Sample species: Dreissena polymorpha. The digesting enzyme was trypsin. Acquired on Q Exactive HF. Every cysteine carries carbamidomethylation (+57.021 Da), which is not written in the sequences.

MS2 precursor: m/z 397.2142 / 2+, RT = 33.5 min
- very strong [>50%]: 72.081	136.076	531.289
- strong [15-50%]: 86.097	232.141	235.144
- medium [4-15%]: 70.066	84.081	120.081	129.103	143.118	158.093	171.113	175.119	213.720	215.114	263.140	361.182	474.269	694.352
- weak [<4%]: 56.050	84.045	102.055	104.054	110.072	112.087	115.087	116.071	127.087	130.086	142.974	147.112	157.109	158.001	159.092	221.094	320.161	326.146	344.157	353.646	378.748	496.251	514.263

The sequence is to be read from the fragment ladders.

For the precursor at m/z 397.2142 in charge state 2+, the neutral mass is 792.414 Da.

y ions in order from the C-terminus, measured from water plus a proton (19.018):
y1 175.119: +156.101 = R
y2 232.141: +57.022 = G
y3 361.182: +129.041 = E
y4 474.269: +113.087 = L/I
y5 531.289: +57.020 = G
y6 694.352: +163.063 = Y
Subtract the last y ion from the whole peptide (MH+): 99.07 = V

The b series goes from the N-terminus, and its starting value is a proton (1.007):
b2 263.140: +262.133 = a gap, perhaps V + Y
b3 320.161: +57.021 = G

It matches VYGLEGR, which is 792.413 Da by calculation. The mass differences alone cannot distinguish L from I.

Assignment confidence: near certain, 99%
Assigned peaks:
* 72.081 = imm V
* 84.045 = imm E-H2O
* 86.097 = imm L/I
* 102.055 = imm E
* 112.087 = imm R-NH3
* 136.076 = imm Y
* 143.118 = int. GL-CO
* 157.109 = y1-H2O
* 158.093 = y1-NH3
* 171.113 = int. GL
* 175.119 = y1
* 215.114 = y2-NH3
* 221.094 = int. YG
* 232.141 = y2
* 235.144 = a2
* 263.140 = b2
* 320.161 = b3
* 344.157 = y3-NH3
* 361.182 = y3
* 474.269 = y4
* 514.263 = y5-NH3
* 531.289 = y5
* 694.352 = y6